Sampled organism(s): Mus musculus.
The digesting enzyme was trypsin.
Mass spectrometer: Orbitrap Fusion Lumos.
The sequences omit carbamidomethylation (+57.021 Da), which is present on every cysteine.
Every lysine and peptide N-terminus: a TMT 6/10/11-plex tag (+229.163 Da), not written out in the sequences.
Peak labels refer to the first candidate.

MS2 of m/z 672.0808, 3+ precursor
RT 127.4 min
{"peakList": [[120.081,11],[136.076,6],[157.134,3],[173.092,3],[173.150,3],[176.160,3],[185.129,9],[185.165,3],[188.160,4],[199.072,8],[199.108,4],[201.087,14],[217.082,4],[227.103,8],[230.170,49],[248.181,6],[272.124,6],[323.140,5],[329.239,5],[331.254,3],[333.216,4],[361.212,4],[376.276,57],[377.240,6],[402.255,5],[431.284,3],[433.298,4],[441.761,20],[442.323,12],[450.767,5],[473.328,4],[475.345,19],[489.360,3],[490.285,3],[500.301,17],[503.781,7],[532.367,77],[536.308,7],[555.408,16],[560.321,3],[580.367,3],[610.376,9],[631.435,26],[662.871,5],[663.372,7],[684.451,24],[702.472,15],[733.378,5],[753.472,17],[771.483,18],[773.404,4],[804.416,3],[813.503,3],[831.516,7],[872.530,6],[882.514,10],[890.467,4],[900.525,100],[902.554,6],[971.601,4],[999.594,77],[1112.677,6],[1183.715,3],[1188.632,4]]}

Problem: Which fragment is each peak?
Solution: b6 = 900.525 | b7 = 999.594 | y3 = 532.367 | y1 = 376.276 | cleaved tag = 230.170 | y4 = 631.435 | b4 = 684.451 | y2 = 475.345 | b5 = 771.483 | b5-H2O = 753.472 | b3 = 555.408 | y5 = 702.472 | int. AE = 201.087 | b2 = 442.323 | b6-H2O = 882.514 | int. IA = 185.129 | int. ES-H2O = 199.072 | y6 = 831.516 | y7 = 902.554 | b8 = 1112.677 | a6 = 872.530 | int. AEA = 272.124 | b1 = 329.239 | int. ES = 217.082 | a7 = 971.601 | int. AE-CO = 173.092 | b9 = 1183.715 | int. IA-CO = 157.134 | y6-H2O = 813.503

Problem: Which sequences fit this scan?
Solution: VILESEVIAEAVGVK (0.99)

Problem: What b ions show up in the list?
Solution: b1, b2, b3, b4, b5, b6, b7, b8 and b9.